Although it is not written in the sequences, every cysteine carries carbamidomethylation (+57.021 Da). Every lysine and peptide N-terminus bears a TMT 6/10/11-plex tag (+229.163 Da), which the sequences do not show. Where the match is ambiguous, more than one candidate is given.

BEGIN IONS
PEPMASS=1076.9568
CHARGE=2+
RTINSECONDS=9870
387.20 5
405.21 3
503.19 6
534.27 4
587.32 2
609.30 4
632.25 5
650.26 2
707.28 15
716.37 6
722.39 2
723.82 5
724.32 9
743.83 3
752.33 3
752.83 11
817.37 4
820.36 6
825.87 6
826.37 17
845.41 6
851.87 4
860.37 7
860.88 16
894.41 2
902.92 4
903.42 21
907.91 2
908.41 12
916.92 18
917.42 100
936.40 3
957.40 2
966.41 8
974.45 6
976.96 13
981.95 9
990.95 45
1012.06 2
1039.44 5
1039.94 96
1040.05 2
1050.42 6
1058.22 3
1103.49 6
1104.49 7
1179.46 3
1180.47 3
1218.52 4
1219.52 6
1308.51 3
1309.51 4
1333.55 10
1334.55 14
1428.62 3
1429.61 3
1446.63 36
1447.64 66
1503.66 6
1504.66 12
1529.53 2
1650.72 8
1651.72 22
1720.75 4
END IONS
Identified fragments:
1446.63  b10
707.28  y6
1334.55  b9 isotope
1333.55  b9
1650.72  b12
1104.49  b7 isotope
974.45  b6
1103.49  b7
845.41  b5
1050.42  y9
1503.66  b11
716.37  b4
820.36  y7
503.19  y4
632.25  y5-18
609.30  y6-98
1309.51  y11 isotope
1218.52  b8
1180.47  y10 isotope
1429.61  b10-18 isotope
405.21  y4-98
1179.46  y10
1308.51  y11
1428.62  b10-18
587.32  b3
650.26  y5
722.39  y7-98
Sequence: VEEEEEEDDLGFS(ph)LFG (confident, 99%)
Modifications: phosphorylation on S13; Molecular formula: C88[13C]4H135N17[15N]O39P; Calculated monoisotopic mass: 2151.8976 Da; Precursor error: +0.7 ppm; Backbone bonds with an ion: 10 of 15; From protein: 60S acidic ribosomal protein P1, putative (PF3D7_1103100, Q8IIX0); Protein positions: 103-118; Taxon: Plasmodium falciparum; Order taken from the database: V1-E3, S13-G16

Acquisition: Origin (species): Plasmodium falciparum 3D7. Conditions of this sample: strain: 3D7 DiCre PP7-HA:loxP; material: schizonts (saponin-lysed parasite pellet); medium: RPMI 1640 with Albumax II in human erythrocytes; extract: SMOAC phosphopeptide enrichment, basic reversed-phase fractionation; tmt channels: vehicle (DMSO) vs rapamycin-induced PP7 disruption, 5 each; fraction: fraction 4. Proteins were subjected to digestion with trypsin. Measured on Orbitrap Eclipse (CID).